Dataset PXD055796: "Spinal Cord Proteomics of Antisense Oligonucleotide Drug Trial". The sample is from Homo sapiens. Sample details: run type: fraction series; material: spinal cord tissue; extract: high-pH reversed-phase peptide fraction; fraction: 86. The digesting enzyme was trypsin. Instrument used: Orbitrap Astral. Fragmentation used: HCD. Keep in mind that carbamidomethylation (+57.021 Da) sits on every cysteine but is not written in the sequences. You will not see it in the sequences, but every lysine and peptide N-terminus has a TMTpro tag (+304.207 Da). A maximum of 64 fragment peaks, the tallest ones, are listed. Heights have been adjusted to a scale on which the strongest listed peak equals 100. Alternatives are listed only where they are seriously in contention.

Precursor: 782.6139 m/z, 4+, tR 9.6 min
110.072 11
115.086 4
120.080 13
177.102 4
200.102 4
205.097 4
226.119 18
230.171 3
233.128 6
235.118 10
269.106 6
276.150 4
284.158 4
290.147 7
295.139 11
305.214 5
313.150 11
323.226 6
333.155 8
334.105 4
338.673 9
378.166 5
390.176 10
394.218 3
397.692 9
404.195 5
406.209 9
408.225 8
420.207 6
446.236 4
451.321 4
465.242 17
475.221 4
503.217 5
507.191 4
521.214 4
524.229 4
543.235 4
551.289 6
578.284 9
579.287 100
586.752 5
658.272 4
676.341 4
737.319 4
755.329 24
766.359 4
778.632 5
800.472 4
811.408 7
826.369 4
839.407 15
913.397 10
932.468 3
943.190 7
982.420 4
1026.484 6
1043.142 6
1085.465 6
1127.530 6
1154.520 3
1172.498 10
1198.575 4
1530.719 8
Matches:
* CNPYMDSPQSIGFQATISAPHMHAY (near certain)
Modifications: only the fixed ones
Elemental formula: C131[13C]7H204N34[15N]2O41S3
Monoisotopic mass: 3126.4322 Da
Precursor mass error: -1.8 ppm
Matched intensity: 71%
Protein's organism: Homo sapiens
Neutral mass: 3126.426 Da
Cleavage: one end was not made by the enzyme
Fragment ions: 110.072 immonium H | 120.080 immonium F | 177.102 internal-GF-28 | 200.102 internal-QA | 205.097 internal-GF | 226.119 internal-PQ | 235.118 internal-PH | 269.106 internal-HM | 295.139 internal-SPQ-18 | 305.214 cleaved tag | 313.150 internal-SPQ | 333.155 internal-GFQ | 334.105 internal-MDS | 378.166 y6^2+ | 390.176 y3 | 404.195 internal-GFQA | 446.236 internal-IGFQ | 465.242 b1 | 503.217 internal-PHMH | 507.191 internal-PYMD | 521.214 y4 | 551.289 a2 | 579.287 b2 | 658.272 y5 | 676.341 b3 | 755.329 y6 | 811.408 a4 | 826.369 y7 | 839.407 b4 | 913.397 y8 | 1026.484 y9 | 1085.465 b6 | 1127.530 y10 | 1172.498 b7 | 1198.575 y11 | 1530.719 y14